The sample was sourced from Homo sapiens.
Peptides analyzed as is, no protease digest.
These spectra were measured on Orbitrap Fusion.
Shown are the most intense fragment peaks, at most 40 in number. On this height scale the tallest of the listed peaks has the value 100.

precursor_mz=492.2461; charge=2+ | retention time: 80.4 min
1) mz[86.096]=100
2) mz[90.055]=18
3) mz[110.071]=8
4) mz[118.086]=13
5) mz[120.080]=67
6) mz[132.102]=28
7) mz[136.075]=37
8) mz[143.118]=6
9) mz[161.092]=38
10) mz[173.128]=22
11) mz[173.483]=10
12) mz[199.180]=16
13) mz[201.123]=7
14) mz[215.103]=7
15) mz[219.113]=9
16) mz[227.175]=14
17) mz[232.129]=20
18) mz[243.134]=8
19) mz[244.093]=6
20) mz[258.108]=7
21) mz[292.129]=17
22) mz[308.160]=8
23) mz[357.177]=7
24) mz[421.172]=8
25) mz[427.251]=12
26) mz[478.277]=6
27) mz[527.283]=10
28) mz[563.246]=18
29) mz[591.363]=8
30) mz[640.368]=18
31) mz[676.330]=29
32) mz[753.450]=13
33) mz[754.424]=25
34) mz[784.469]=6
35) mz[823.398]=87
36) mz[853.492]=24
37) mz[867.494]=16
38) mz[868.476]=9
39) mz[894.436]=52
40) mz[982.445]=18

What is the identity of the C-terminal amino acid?
Alanine, written A.

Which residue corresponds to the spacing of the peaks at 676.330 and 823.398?
The two peaks differ by 147.068; this matches phenylalanine (F), residue mass 147.068.

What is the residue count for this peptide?
The peptide has 9 residues.

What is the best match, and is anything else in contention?
  AAYQELFAA | 0.98

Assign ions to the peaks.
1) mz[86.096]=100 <imm(L/I)>
2) mz[90.055]=18 <y1>
3) mz[110.071]=8 <?>
4) mz[118.086]=13 <?>
5) mz[120.080]=67 <imm(F)>
6) mz[132.102]=28 <?>
7) mz[136.075]=37 <imm(Y)>
8) mz[143.118]=6 <?>
9) mz[161.092]=38 <y2>
10) mz[173.128]=22 <?>
11) mz[173.483]=10 <?>
12) mz[199.180]=16 <?>
13) mz[201.123]=7 <?>
14) mz[215.103]=7 <?>
15) mz[219.113]=9 <internal FA>
16) mz[227.175]=14 <?>
17) mz[232.129]=20 <?>
18) mz[243.134]=8 <internal EL>
19) mz[244.093]=6 <?>
20) mz[258.108]=7 <internal QE>
21) mz[292.129]=17 <internal YQ>
22) mz[308.160]=8 <y3>
23) mz[357.177]=7 <?>
24) mz[421.172]=8 <internal YQE>
25) mz[427.251]=12 <?>
26) mz[478.277]=6 <?>
27) mz[527.283]=10 <?>
28) mz[563.246]=18 <b5>
29) mz[591.363]=8 <?>
30) mz[640.368]=18 <?>
31) mz[676.330]=29 <b6>
32) mz[753.450]=13 <?>
33) mz[754.424]=25 <?>
34) mz[784.469]=6 <?>
35) mz[823.398]=87 <b7>
36) mz[853.492]=24 <?>
37) mz[867.494]=16 <?>
38) mz[868.476]=9 <?>
39) mz[894.436]=52 <b8>
40) mz[982.445]=18 <?>